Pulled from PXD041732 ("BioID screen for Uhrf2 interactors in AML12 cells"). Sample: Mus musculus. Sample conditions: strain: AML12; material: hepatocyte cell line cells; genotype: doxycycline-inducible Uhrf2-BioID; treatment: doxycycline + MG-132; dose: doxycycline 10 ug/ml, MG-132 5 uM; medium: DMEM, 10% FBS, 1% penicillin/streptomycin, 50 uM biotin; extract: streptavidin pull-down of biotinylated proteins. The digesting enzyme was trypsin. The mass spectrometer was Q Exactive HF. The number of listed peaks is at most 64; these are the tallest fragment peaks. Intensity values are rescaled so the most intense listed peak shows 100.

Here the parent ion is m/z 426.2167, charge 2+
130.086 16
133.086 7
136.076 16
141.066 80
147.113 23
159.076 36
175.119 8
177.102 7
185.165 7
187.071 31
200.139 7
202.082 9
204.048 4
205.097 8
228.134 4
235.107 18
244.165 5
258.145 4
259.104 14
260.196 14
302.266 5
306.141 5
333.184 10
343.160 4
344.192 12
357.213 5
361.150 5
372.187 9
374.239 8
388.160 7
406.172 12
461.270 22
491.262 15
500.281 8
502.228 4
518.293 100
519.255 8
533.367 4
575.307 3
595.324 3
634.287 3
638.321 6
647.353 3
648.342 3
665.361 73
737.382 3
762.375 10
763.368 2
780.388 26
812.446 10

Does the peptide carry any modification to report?
No, none.

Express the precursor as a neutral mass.
Applying (m/z − 1.00728) × 2 yields 850.419 Da.

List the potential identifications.
ADFGSNIK
Est. probability: 99%

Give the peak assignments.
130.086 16 y1-NH3
133.086 7 ?
136.076 16 ?
141.066 80 ?
147.113 23 y1
159.076 36 a2
175.119 8 ?
177.102 7 int. FG-CO
185.165 7 ?
187.071 31 b2
200.139 7 int. NI-CO
202.082 9 int. SN
204.048 4 ?
205.097 8 int. FG
228.134 4 int. NI
235.107 18 ?
244.165 5 ?
258.145 4 ?
259.104 14 int. GSN
260.196 14 y2
302.266 5 ?
306.141 5 ?
333.184 10 y6^2
343.160 4 ?
344.192 12 ?
357.213 5 y3-NH3
361.150 5 ?
372.187 9 int. GSNI
374.239 8 y3
388.160 7 ?
406.172 12 int. FGSN
461.270 22 y4
491.262 15 ?
500.281 8 y5-H2O
502.228 4 ?
518.293 100 y5
519.255 8 ?
533.367 4 ?
575.307 3 ?
595.324 3 ?
634.287 3 ?
638.321 6 ?
647.353 3 y6-H2O
648.342 3 ?
665.361 73 y6
737.382 3 ?
762.375 10 y7-H2O
763.368 2 y7-NH3
780.388 26 y7
812.446 10 ?

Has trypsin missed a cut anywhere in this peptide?
None.

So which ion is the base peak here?
m/z 518.293, ion y5, the last 5 residues (GSNIK), charge 1+.

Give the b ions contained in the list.
b2.